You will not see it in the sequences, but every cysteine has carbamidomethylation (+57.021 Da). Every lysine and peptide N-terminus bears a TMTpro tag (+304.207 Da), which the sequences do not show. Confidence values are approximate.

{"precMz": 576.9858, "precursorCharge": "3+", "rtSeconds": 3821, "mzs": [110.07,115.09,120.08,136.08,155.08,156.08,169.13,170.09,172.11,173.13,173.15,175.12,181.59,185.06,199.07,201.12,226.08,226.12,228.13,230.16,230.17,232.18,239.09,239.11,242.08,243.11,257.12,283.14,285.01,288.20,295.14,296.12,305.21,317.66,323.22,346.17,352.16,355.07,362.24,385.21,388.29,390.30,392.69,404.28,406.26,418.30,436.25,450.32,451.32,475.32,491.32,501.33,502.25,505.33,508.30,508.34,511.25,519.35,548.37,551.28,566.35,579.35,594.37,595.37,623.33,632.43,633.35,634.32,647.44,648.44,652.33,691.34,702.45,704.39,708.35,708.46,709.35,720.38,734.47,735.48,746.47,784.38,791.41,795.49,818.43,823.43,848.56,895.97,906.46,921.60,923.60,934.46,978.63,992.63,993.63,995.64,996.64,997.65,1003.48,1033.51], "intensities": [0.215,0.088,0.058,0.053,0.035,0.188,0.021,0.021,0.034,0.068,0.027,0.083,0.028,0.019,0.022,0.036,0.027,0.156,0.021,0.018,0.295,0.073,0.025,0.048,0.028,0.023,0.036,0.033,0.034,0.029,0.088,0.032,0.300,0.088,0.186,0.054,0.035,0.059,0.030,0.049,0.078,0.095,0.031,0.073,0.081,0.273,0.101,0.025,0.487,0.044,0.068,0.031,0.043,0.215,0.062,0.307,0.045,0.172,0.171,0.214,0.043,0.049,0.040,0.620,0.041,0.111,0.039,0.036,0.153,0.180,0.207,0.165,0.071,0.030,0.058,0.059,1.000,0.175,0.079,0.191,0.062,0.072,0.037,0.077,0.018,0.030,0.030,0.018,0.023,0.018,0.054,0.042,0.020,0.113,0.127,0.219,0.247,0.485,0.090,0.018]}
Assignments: [(709.35, "b4"), (595.37, "y3"), (451.32, "y1"), (508.34, "y2"), (305.21, "cleaved tag"), (551.28, "b2"), (652.33, "b3"), (691.34, "b4-H2O"), (436.25, "b1"), (1003.48, "b7-H2O"), (795.49, "y5"), (491.32, "y2-NH3"), (708.46, "y4"), (934.46, "b6"), (634.32, "b3-H2O"), (283.14, "int(GPQ)"), (906.46, "a6")]
Matches:
* MDTGPQSLSGK	almost certain, 99%
Mods: only the fixed ones
Chemical formula: C61[13C]14H127N15[15N]4O24S
Precursor error: -1.0 ppm
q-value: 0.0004
Protein's organism: Mus musculus
Observed mass: 1727.936 Da
Order not fixed by the main ion series: P5-Q6

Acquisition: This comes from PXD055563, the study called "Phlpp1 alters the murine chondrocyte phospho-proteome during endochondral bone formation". The sample under study is from Mus musculus. Proteins were subjected to digestion with trypsin. Acquisition was done on Orbitrap Fusion Lumos.